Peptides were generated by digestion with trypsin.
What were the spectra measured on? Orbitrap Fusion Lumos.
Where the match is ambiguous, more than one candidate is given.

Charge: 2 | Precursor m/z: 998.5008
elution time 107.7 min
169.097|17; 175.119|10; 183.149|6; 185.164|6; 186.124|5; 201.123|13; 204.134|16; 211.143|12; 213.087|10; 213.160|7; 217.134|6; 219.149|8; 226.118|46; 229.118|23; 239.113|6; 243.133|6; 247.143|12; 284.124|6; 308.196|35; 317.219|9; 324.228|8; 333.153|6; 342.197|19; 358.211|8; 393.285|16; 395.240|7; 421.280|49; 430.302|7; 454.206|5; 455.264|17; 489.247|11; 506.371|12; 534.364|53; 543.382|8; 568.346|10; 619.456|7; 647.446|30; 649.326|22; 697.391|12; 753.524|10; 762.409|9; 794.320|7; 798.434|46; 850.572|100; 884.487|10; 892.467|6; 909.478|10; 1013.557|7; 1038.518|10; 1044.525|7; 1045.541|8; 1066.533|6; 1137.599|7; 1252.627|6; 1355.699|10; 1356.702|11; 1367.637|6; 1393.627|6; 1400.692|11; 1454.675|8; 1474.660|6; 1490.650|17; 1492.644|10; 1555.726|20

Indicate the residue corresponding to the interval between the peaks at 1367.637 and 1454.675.
The residue matching the gap of 87.038 is serine (S), residue mass 87.032.

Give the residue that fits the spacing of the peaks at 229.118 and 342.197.
That is a gap of 113.079, so it matches leucine or isoleucine (L/I) (residue mass 113.084).

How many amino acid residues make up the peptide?
17 residues.

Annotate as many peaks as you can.
649.326 [y5], 762.409 [y6], 909.478 [y7], 1038.518 [y8], 1137.599 [y9], 1252.627 [y10], 1367.637 [y11], 1454.675 [y12], 1555.726 [y13], 229.118 [b2], 342.197 [b3], 892.467 [y7-NH3], 201.123 [a2]

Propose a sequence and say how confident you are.
1. LDLVTSDDVEFLC[+57.0215]QTLK (very strong)

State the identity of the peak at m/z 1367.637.
Peak at m/z 1367.637, assigned y11: the last 11 residues (DDVEFLCQTLK), charge 1+.

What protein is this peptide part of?
Uncharacterized protein (g.2994, A0A1B6GF59, Cuerna arida), residues 441 to 457.

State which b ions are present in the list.
b2 and b3.